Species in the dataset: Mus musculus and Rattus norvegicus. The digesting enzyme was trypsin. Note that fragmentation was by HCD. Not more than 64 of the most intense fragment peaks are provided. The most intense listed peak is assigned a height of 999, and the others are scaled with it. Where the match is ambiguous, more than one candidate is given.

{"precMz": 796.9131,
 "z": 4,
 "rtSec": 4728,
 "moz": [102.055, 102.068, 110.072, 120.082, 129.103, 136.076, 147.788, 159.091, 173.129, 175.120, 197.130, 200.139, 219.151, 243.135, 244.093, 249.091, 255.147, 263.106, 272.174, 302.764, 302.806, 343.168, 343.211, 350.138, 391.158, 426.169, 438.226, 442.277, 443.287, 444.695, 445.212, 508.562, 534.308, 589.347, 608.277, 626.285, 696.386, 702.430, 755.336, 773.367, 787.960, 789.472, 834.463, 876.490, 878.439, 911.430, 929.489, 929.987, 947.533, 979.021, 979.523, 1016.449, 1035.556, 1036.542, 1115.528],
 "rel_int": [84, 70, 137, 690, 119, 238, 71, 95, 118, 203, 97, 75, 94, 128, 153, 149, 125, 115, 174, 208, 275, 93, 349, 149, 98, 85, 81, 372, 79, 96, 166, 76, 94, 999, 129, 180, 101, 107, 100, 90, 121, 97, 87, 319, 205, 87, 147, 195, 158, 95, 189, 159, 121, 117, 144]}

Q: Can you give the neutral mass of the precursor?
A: Subtract 1.00728 from the m/z and multiply the result by 4: 3183.623 Da.

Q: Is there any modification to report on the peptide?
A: Yes. Modification entry: oxidation on M2.

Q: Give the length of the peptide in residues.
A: Length: 28 residues.

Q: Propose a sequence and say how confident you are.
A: TM[+15.9949]TIYFDQVLVNIGNHFDLASSIFVAPR - very high

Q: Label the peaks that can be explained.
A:
immonium H: 110.072
immonium F: 120.082
immonium Y: 136.076
y1+: 175.120
DQ internal: 244.093
b2+: 249.091
y2-NH3+: 255.147
y2+: 272.174
y3+: 343.211
b3+: 350.138
YFD internal: 426.169
y4+: 442.277
b4-H2O+: 445.212
y5+: 589.347
b5-H2O+: 608.277
b5+: 626.285
y6+: 702.430
b6-H2O+: 755.336
b6+: 773.367
y7+: 789.472
y8+: 876.490
y17++: 929.489
y17++ isotope: 929.987
y9+: 947.533
y18++: 979.021
y26+++: 979.523
b8+: 1016.449
y19++: 1035.556
b9+: 1115.528

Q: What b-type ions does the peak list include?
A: b2, b3, b5, b6, b8 and b9.